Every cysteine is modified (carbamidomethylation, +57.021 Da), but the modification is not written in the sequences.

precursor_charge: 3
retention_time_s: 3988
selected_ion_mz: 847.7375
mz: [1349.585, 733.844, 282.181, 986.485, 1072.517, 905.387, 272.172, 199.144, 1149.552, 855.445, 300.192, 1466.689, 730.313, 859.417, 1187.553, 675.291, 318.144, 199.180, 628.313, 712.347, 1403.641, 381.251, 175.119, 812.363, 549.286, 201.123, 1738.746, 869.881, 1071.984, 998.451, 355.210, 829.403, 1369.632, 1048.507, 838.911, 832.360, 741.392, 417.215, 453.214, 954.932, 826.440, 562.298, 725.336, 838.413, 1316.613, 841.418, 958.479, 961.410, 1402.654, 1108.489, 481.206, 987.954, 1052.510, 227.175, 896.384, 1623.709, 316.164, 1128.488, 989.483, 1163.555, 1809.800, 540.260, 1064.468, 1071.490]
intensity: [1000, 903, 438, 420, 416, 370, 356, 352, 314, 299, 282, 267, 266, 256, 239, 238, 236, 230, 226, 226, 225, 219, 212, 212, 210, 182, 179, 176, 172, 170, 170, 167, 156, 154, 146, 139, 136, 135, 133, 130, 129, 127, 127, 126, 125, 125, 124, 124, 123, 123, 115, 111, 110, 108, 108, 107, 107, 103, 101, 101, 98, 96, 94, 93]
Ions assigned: 355.210 -> y3 +HAK, 549.286 -> y5 +GH, 712.347 -> y6 +Y, 859.417 -> y7 +F, 958.479 -> y8 +V, 1072.517 -> y9 +N, 1187.553 -> y10 +N[Deamidated], 1316.613 -> y11 +E, 1403.641 -> y12 +S, 1623.709 -> y14 +GY, 812.363 -> y14(2+), 1738.746 -> y15 +D, 869.881 -> y15(2+), 1809.800 -> y16 +A, 905.387 -> y16(2+), 954.932 -> y17(2+) +V, 998.451 -> y18(2+) +S, 1071.984 -> y19(2+) +F, 199.144 -> b2 +VV, 300.192 -> b3 +T, 201.123 -> y2-17, 896.384 -> y16-18(2+), 282.181 -> b3-18, 381.251 -> b4-18
Putative peptide: VVTVFSVADGYSEN[Deamidated]NVFYGHHAK
P(correct): 75%
Next best: VVTVFSVADGYSENN[Deamidated]VFYGHHAK, 20%
Protein's organism: Mus musculus

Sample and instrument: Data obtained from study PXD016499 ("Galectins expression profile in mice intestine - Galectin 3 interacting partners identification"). The sample was obtained from Mus musculus. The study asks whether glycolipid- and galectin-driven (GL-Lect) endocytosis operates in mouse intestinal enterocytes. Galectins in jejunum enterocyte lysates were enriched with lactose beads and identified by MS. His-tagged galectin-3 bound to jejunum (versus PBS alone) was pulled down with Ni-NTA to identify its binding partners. Conditions of this sample: strain: C57BL/6; material: jejunum enterocytes. Proteolytic enzyme: trypsin. For these spectra the fragmentation method was HCD.